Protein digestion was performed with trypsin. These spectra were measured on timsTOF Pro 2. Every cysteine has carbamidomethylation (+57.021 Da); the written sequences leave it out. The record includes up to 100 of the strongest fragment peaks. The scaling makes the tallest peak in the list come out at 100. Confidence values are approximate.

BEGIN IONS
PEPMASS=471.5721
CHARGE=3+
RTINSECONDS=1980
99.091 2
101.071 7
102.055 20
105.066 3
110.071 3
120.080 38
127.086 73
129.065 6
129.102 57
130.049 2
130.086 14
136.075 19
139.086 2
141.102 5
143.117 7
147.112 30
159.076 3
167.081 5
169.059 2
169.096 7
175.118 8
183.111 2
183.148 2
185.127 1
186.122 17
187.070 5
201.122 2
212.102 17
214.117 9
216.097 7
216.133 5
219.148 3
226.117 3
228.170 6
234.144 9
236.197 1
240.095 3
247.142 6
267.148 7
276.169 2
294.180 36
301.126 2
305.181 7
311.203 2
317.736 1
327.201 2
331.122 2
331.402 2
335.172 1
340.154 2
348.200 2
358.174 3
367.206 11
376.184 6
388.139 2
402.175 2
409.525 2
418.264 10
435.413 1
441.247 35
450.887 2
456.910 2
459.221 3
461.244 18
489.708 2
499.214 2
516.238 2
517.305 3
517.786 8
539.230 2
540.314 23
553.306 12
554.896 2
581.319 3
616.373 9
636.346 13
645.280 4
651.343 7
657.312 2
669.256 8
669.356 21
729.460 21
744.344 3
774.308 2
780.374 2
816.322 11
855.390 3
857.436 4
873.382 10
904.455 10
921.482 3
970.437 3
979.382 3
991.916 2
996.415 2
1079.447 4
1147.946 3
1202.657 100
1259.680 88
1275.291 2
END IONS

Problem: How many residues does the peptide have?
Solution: It contains 12 residues.

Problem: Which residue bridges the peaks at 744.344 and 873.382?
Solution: The gap equals 129.038 and corresponds to glutamate (E), which has a residue mass of 129.043.

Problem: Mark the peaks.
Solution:
147.112,y1
294.180,y2
441.247,y3
540.314,y4
669.356,y5
970.437,y8
657.312,y11²⁺
228.170,b2
744.344,b7
873.382,b8
129.102,y1-H2O
130.086,y1-NH3
276.169,y2-H2O
651.343,y5-H2O
780.374,y6-H2O
855.390,b8-H2O
331.122,internal-SQD
358.174,internal-EVF-H2O
376.184,internal-EVF
101.071,immonium Q
102.055,immonium E
120.080,immonium F

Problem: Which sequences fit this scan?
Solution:
1. VKSQDGEEVFFK: 0.99

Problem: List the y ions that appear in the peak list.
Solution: y1, y2, y3, y4, y5, y8 and y11.